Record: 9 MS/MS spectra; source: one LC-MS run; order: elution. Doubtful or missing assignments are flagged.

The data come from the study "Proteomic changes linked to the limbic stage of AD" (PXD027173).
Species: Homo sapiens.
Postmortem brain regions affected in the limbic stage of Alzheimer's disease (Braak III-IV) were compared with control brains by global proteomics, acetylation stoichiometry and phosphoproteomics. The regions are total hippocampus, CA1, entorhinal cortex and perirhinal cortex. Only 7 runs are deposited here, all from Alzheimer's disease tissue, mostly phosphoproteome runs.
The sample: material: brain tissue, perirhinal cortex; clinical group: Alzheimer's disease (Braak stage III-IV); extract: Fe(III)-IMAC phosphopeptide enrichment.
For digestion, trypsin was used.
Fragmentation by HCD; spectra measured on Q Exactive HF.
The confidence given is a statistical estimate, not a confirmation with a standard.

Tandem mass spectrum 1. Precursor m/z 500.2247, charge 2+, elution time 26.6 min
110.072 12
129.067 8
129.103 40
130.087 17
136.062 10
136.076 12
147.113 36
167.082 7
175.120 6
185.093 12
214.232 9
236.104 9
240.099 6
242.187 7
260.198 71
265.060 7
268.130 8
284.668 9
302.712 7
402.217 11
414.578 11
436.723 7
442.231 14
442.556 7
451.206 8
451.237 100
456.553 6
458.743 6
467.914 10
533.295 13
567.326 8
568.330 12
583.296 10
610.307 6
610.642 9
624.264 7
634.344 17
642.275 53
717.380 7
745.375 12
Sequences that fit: {"S[Phospho]PTTSADLK": "probable, 95%"}
Assignments:
129.103: y1-H2O
130.087: y1-NH3
147.113: y1
167.082: b2-H3PO4
242.187: y2-H2O
260.198: y2
265.060: b2
268.130: b3-H3PO4
451.237: precursor-H3PO4^2
533.295: y5
634.344: y6
642.275: b7-H3PO4
717.380: y7-H2O

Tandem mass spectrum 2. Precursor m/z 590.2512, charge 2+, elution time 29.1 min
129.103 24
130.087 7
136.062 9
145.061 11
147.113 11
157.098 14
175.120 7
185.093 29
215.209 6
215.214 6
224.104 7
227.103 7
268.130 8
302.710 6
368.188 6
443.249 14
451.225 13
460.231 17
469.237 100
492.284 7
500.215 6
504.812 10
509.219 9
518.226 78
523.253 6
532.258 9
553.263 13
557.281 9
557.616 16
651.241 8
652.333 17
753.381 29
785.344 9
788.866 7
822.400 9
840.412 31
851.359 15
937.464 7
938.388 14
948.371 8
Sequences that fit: {"GSPSTVS[Phospho]SSYK": "uncertain, 45%", "GSPSTVSS[Phospho]SYK": "outside chance, 30%", "GSPSTVSSS[Phospho]YK": "outside chance, 20%"}
Assignments, taking the likeliest candidate:
129.103: y1-H2O
130.087: y1-NH3
145.061: b2
147.113: y1
157.098: internal SP-CO
185.093: internal SP
224.104: b3-H2O
469.237: y9-H3PO4^2
509.219: y9-H2O^2
518.226: y9^2
553.263: y5-H3PO4
651.241: y5
652.333: y6-H3PO4
753.381: y7-H3PO4
840.412: y8-H3PO4
851.359: y7
937.464: y9-H3PO4
938.388: y8

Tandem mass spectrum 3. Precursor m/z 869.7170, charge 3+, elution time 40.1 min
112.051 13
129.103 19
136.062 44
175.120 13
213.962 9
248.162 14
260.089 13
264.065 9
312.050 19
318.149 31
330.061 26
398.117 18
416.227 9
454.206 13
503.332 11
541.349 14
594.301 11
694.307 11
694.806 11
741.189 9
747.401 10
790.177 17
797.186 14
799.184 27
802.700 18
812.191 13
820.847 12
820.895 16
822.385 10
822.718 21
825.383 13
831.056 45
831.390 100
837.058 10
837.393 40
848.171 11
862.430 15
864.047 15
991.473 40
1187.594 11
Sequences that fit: {"SDGVKESSESTNTT[Phospho]IEDEDTKVR": "uncertain, 60%", "SDGVKESSES[Phospho]TNTTIEDEDTKVR": "outside chance, 5%", "SDGVKES[Phospho]SESTNTTIEDEDTKVR": "outside chance, 5%", "SDGVKESS[Phospho]ESTNTTIEDEDTKVR": "outside chance, 5%"}
Assignments, taking the likeliest candidate:
175.120: y1
260.089: b3
503.332: y4
594.301: y10-H3PO4^2
747.401: y6
837.058: precursor-H3PO4^3
862.430: y7
864.047: precursor-NH3^3
991.473: y8
1187.594: y10-H3PO4

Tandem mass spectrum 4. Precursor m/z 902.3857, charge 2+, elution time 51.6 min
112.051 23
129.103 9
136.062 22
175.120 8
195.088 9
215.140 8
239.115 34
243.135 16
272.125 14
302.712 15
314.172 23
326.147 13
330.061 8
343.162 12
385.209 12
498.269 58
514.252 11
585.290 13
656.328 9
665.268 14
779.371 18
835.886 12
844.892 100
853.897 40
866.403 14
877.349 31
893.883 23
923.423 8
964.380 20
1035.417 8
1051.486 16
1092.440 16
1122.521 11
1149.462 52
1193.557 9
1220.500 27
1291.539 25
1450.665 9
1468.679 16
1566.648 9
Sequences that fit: {"THSTSSS[Phospho]LGSGESPFSR": "outside chance, 35%", "THSTSS[Phospho]SLGSGESPFSR": "outside chance, 20%", "THSTS[Phospho]SSLGSGESPFSR": "outside chance, 20%", "THST[Phospho]SSSLGSGESPFSR": "outside chance, 15%"}
Assignments, taking the likeliest candidate:
175.120: y1
239.115: b2
326.147: b3
779.371: y7
866.403: y8
923.423: y9

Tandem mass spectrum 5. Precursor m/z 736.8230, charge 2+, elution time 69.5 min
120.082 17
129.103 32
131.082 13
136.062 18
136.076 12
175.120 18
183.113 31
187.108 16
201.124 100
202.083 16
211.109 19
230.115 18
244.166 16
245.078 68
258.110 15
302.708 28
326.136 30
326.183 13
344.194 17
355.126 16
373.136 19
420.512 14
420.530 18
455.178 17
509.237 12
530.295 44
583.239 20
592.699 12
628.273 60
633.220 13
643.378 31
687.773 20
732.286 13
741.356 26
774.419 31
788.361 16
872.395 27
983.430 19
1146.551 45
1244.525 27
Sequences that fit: {"EVDEQMLSVQS[Phospho]K": "probable, 90%"}
Assignments:
129.103: y1-H2O
187.108: internal SV
201.124: a2
211.109: b2-H2O
230.115: internal EQ-CO
245.078: internal DE
258.110: internal EQ
326.136: b3-H2O
344.194: y3-H3PO4
355.126: internal DEQ-H2O
373.136: internal DEQ
455.178: b4-H2O
530.295: y5-H3PO4
583.239: b5-H2O
628.273: y5
643.378: y6-H3PO4
732.286: b6
741.356: y6
774.419: y7-H3PO4
872.395: y7
983.430: y8-NH3
1146.551: y10-H3PO4
1244.525: y10

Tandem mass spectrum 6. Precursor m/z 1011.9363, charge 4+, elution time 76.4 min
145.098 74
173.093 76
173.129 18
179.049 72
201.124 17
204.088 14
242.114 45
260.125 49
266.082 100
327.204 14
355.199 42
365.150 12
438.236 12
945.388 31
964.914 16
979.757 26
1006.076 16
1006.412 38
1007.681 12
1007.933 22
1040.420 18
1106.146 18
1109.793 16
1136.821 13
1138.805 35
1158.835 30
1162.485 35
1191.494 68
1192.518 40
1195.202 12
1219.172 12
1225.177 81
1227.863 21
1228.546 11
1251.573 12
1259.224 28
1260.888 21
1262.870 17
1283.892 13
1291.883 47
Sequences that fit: {"TASLTSAS[Phospho]SVDGSRPQAC[Carbamidomethyl]THSESSEGLGQVNHTMEVSC[Carbamidomethyl]": "outside chance, 10%", "TASLTSASS[Phospho]VDGSRPQAC[Carbamidomethyl]THSESSEGLGQVNHTMEVSC[Carbamidomethyl]": "outside chance, 10%", "TASLTSASSVDGSRPQAC[Carbamidomethyl]THS[Phospho]ESSEGLGQVNHTMEVSC[Carbamidomethyl]": "outside chance, 5%", "TASLTSASSVDGS[Phospho]RPQAC[Carbamidomethyl]THSESSEGLGQVNHTMEVSC[Carbamidomethyl]": "outside chance, 5%"}
Assignments, taking the likeliest candidate:
145.098: a2
173.093: b2
179.049: y1
242.114: b3-H2O
260.125: b3
266.082: y2
355.199: b4-H2O
365.150: y3
1007.681: precursor-NH3^4
1007.933: precursor-NH3^4+i

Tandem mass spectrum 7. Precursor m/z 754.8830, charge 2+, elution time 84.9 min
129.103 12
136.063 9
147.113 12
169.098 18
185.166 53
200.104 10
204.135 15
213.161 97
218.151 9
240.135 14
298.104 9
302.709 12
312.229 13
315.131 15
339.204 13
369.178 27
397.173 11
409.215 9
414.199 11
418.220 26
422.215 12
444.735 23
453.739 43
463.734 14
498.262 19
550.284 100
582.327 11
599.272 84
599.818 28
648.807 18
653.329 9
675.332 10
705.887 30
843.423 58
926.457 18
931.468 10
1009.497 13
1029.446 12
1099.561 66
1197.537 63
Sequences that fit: {"LVVPASQC[Carbamidomethyl]GS[Phospho]LIGK": "uncertain, 45%", "LVVPAS[Phospho]QC[Carbamidomethyl]GSLIGK": "uncertain, 40%"}
Assignments, taking the likeliest candidate:
129.103: y1-H2O
147.113: y1
169.098: internal PA
185.166: a2
204.135: y2
213.161: b2
312.229: b3
550.284: y11-H3PO4^2
599.272: y11^2
599.818: y12-H3PO4^2
648.807: y12^2
931.468: y9-H3PO4
1029.446: y9
1099.561: y11-H3PO4
1197.537: y11

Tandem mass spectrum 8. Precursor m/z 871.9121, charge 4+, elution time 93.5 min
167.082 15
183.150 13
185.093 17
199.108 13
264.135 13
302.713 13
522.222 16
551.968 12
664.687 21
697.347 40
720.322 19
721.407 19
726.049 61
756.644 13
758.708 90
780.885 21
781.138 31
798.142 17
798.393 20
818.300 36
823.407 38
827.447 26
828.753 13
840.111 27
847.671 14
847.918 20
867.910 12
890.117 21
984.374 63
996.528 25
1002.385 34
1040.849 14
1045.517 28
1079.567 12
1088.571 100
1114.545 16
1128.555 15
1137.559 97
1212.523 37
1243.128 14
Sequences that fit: {"TPS[Phospho]PPEEPSPLPSPTAS[Phospho]PNHTLAPASPAPARPR": "outside chance, 25%", "TPS[Phospho]PPEEPSPLPS[Phospho]PTASPNHTLAPASPAPARPR": "outside chance, 20%"}
Assignments, taking the likeliest candidate:
199.108: b2
720.322: b7-H3PO4
721.407: y14^2
818.300: b7
984.374: b9-H2O
1002.385: b9
1114.545: b11-H3PO4
1212.523: b11

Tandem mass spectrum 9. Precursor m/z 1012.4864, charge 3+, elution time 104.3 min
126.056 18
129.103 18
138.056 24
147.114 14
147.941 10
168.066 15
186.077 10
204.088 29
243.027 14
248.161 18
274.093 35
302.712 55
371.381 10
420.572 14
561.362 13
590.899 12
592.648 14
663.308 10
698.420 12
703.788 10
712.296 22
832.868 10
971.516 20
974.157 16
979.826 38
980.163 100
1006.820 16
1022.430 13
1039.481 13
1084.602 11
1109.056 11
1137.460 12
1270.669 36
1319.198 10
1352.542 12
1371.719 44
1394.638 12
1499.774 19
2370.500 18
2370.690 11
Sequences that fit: {"GAGGS[Phospho]REDVLDSQALQTGELDSAHSLLTK": "probable, 90%"}
Assignments:
129.103: y1-H2O
147.114: y1
248.161: y2
561.362: y5
663.308: b14-H3PO4^2
698.420: y6
703.788: b14-NH3^2
712.296: b14^2
832.868: b16^2
971.516: y9
979.826: precursor-H3PO4^3
980.163: precursor-H3PO4^3+i
1022.430: b10
1039.481: b11-H3PO4
1084.602: y10
1137.460: b11
1270.669: y12
1352.542: b13
1371.719: y13
1394.638: b27^2
1499.774: y14